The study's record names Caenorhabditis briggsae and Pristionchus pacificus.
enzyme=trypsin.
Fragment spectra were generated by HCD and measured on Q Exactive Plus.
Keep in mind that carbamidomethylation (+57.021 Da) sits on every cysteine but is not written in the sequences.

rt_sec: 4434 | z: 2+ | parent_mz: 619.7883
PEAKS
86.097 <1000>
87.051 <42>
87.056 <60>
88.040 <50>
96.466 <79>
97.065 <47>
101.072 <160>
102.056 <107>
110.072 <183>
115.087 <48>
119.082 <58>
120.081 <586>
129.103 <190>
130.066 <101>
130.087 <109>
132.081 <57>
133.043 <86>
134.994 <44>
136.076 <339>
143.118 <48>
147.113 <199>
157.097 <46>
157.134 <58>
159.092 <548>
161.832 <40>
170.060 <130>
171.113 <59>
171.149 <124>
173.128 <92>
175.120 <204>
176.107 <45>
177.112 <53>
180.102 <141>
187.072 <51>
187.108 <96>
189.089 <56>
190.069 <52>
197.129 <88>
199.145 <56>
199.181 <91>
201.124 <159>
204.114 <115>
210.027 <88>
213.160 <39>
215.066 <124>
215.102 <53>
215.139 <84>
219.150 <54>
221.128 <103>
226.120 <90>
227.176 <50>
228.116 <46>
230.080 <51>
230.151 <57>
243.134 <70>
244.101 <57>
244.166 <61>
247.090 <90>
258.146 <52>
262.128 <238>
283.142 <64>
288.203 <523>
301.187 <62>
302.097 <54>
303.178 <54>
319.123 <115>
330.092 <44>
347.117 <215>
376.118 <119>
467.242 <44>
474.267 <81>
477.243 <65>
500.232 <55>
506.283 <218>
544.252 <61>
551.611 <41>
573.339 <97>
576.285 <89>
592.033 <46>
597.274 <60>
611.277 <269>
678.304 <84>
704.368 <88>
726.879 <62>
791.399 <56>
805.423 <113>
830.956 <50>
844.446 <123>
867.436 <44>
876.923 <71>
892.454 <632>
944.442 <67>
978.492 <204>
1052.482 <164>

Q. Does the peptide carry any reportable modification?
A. Negative.

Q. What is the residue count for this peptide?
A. The peptide has 10 residues.

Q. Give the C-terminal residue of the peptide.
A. R = arginine.

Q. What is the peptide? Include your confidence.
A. WCSTMVADLR (99%)

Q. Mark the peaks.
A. y_1 at 175.120 | y_2 at 288.203 | y_4 at 474.267 | y_5 at 573.339 | y_6 at 704.368 | y_7 at 805.423 | y_8 at 892.454 | y_9 at 1052.482 | b_2 at 347.117 | a_2 at 319.123 | precursor-NH3 2+ at 611.277 | imm L/I at 86.097 | imm D at 88.040 | imm C(cam) at 133.043 | imm W at 159.092